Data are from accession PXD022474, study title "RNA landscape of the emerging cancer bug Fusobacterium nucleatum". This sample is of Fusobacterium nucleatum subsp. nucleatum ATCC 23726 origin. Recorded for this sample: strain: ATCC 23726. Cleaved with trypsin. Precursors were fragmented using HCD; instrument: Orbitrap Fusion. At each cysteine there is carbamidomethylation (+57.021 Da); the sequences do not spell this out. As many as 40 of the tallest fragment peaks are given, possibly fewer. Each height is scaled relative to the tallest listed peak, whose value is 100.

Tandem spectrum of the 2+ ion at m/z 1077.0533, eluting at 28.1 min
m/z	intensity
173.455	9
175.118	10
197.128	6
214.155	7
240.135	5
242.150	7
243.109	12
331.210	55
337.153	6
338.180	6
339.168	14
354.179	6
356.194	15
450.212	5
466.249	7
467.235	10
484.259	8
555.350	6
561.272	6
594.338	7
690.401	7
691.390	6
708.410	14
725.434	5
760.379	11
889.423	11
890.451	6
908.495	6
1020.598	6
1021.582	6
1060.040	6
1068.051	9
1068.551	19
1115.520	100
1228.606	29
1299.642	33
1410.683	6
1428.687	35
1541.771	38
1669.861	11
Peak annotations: 175.118 is y1, 214.155 is a2, 242.150 is b2, 243.109 is internal NQ, 331.210 is y3, 338.180 is b3-H2O, 339.168 is b3-NH3, 356.194 is b3, 466.249 is b4-H2O, 484.259 is b4, 594.338 is b5-H2O, 708.410 is b6-NH3, 725.434 is b6, 760.379 is y6, 889.423 is y7, 908.495 is b8-NH3, 1020.598 is b9-H2O, 1021.582 is b9-NH3, 1068.051 is p-H2O++, 1068.551 is p-NH3++, 1115.520 is y9, 1228.606 is y10, 1299.642 is y11, 1410.683 is y12-H2O, 1428.687 is y12, 1541.771 is y13, 1669.861 is y14
Leading candidate: QLNQKLEALPEEQWDGVR
Estimated probability: 99%
Theoretical neutral mass: 2152.0913 Da | Bonds covered: 12 of 17 | Protein match: 2-hydroxyglutaryl-CoA dehydratase D-component (hgdB, D5RC19) | Precursor neutral mass: 2152.092 Da | Order taken from the database: Q1-L2, P10-E11, Q13-D15, G16-V17